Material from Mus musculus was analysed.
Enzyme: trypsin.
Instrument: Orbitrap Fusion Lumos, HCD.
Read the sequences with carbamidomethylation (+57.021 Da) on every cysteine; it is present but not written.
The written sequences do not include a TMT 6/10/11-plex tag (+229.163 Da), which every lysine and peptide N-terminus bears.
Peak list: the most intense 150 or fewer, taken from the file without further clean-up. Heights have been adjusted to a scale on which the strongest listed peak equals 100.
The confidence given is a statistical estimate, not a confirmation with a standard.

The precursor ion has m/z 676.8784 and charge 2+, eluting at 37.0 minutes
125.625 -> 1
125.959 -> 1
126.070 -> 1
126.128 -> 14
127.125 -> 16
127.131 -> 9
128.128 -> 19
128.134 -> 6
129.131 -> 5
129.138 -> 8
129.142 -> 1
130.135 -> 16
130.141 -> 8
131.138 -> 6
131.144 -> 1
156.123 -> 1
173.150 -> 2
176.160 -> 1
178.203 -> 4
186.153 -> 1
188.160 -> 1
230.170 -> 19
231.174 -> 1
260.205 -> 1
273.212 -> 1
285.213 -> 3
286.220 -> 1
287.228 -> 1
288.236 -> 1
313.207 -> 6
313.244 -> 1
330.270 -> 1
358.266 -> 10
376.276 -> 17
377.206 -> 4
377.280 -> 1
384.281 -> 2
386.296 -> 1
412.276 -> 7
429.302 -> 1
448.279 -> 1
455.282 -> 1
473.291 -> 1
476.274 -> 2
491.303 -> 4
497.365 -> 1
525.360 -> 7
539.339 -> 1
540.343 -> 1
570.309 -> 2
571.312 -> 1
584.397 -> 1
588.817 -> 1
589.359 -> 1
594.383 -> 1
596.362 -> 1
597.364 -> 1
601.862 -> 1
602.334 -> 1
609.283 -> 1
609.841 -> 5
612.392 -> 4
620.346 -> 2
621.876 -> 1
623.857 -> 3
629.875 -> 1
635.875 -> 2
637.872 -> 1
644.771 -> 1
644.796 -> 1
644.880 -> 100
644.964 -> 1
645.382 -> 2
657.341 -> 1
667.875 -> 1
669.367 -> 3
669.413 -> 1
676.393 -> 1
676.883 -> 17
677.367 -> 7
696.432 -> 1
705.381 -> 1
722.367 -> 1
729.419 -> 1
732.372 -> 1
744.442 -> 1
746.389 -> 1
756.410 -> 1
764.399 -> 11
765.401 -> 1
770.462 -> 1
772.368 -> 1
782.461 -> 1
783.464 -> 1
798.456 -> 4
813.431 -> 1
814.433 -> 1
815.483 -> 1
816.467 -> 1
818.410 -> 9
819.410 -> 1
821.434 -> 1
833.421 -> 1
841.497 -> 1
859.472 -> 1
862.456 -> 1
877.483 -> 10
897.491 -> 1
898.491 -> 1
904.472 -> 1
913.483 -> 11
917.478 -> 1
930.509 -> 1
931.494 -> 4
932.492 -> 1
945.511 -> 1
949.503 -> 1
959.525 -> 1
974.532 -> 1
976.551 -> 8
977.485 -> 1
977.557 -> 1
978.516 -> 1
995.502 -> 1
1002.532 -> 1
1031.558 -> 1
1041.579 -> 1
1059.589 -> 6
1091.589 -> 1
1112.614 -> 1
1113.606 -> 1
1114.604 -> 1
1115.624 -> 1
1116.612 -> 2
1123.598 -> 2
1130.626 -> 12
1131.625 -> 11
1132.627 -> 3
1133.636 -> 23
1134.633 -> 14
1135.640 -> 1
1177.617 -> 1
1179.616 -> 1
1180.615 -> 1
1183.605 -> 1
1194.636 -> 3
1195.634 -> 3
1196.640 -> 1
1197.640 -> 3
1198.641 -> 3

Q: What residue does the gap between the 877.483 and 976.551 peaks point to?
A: A residue mass of 99.068, that of valine (V), matches the observed gap of 99.068.

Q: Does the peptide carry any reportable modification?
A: Yes, the peptide bears oxidation on M1.

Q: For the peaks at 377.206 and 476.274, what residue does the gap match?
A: The gap equals 99.068 and corresponds to valine (V), which has a residue mass of 99.068.

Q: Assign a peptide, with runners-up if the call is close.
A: M[Oxidation]VLSGEDK
Certainty: 0.99

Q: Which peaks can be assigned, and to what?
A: 376.276 y1+ +K, 491.303 y2+ +D, 620.346 y3+ +E, 764.399 y5+ +SG, 877.483 y6+ +L, 976.551 y7+ +V, 377.206 b1+ +M[Oxidation], 476.274 b2+ +V, 589.359 b3+ +L, 862.456 b6+ +SGE, 977.485 b7+ +D, 358.266 y1-H2O+, 473.291 y2-H2O+, 602.334 y3-H2O+, 746.389 y5-H2O+, 859.472 y6-H2O+, 959.525 y7-NH3+, 412.276 b2-CH4SO+, 525.360 b3-CH4SO+, 612.392 b4-CH4SO+, 669.413 b5-CH4SO+, 798.456 b6-CH4SO+, 913.483 b7-CH4SO+, 448.279 a2+, 644.880 p-CH4SO++, 667.875 p-H2O++, 676.883 p++, 230.170 cleaved tag, 126.128 reporter ion, 127.125 reporter ion, 127.131 reporter ion, 128.128 reporter ion, 128.134 reporter ion, 129.131 reporter ion, 129.138 reporter ion, 129.142 reporter ion, 130.135 reporter ion, 130.141 reporter ion, 131.138 reporter ion, 131.144 reporter ion, 231.174 cleaved tag iso1, 377.280 y1+ iso1, 645.382 p-CH4SO++ iso1, 765.401 y5+ iso1, 977.557 y7+ iso1

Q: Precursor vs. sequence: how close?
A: The mass error is 0.0 ppm, as the calculated m/z is 676.8784.